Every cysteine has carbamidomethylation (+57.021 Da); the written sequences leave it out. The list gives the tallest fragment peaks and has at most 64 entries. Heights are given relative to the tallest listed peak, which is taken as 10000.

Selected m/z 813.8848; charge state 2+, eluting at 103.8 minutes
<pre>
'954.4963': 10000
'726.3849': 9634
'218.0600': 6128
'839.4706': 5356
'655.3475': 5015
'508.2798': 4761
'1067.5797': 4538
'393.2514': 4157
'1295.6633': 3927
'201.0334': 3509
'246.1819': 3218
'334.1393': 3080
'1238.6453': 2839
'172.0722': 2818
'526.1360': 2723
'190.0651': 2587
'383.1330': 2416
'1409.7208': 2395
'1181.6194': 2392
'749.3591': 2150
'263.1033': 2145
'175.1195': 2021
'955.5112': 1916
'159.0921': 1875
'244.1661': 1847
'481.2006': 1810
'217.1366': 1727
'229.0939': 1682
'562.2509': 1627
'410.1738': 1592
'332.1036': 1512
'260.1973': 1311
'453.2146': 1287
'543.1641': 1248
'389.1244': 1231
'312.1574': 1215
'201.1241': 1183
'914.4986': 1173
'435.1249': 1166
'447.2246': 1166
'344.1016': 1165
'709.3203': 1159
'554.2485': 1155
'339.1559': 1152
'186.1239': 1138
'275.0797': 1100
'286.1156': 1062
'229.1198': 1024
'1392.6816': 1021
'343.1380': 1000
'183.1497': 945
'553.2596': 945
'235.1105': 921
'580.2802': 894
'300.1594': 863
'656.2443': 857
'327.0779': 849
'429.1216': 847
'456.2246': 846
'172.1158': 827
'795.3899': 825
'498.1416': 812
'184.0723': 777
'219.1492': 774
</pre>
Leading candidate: GCNGGNLDIAFDFVK
Chance of being right: 99%
Mods: only the fixed ones
Elemental formula: C71H107N19O23S
Precursor mass error: +2.6 ppm
From protein: TIN-ag-RP (100144548, A0MA79)
Species: Bombyx mori
Residues whose order the peaks leave open: G1-C2, V14-K15
Ions assigned:
<pre>
'954.4963': 10000 [y8]
'726.3849': 9634 [y6]
'218.0600': 6128 [b2]
'839.4706': 5356 [y7]
'655.3475': 5015 [y5]
'508.2798': 4761 [y4]
'1067.5797': 4538 [y9]
'393.2514': 4157 [y3]
'1295.6633': 3927 [y12]
'201.0334': 3509 [?]
'246.1819': 3218 [y2]
'334.1393': 3080 [internal AFD]
'1238.6453': 2839 [y11]
'172.0722': 2818 [internal NG]
'526.1360': 2723 [?]
'190.0651': 2587 [a2]
'383.1330': 2416 [?]
'1409.7208': 2395 [y13]
'1181.6194': 2392 [y10]
'749.3591': 2150 [?]
'263.1033': 2145 [internal FD]
'175.1195': 2021 [?]
'955.5112': 1916 [?]
'159.0921': 1875 [?]
'244.1661': 1847 [?]
'481.2006': 1810 [?]
'217.1366': 1727 [?]
'229.0939': 1682 [internal NGG]
'562.2509': 1627 [?]
'410.1738': 1592 [internal FDF]
'332.1036': 1512 [b3]
'260.1973': 1311 [?]
'453.2146': 1287 [?]
'543.1641': 1248 [b6-NH3]
'389.1244': 1231 [b4]
'312.1574': 1215 [?]
'201.1241': 1183 [internal LD-CO]
'914.4986': 1173 [?]
'435.1249': 1166 [?]
'447.2246': 1166 [internal DIAF]
'344.1016': 1165 [?]
'709.3203': 1159 [?]
'554.2485': 1155 [?]
'339.1559': 1152 [?]
'186.1239': 1138 [?]
'275.0797': 1100 [internal CN]
'286.1156': 1062 [?]
'229.1198': 1024 [internal LD]
'1392.6816': 1021 [y13-NH3]
'343.1380': 1000 [internal NGGN]
'183.1497': 945 [?]
'553.2596': 945 [?]
'235.1105': 921 [internal FD-CO]
'580.2802': 894 [?]
'300.1594': 863 [?]
'656.2443': 857 [b7-NH3]
'327.0779': 849 [?]
'429.1216': 847 [b5-NH3]
'456.2246': 846 [?]
'172.1158': 827 [?]
'795.3899': 825 [?]
'498.1416': 812 [?]
'184.0723': 777 [?]
'219.1492': 774 [?]
</pre>

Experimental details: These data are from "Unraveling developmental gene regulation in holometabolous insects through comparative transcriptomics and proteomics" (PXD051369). This sample is of Bombyx mori origin. Recorded for this sample: material: whole animal; time: pupa, day 3 post-pupation; stage: pupa. Digestion enzyme: trypsin. The spectra come from Orbitrap Exploris 480, and fragmentation was by HCD.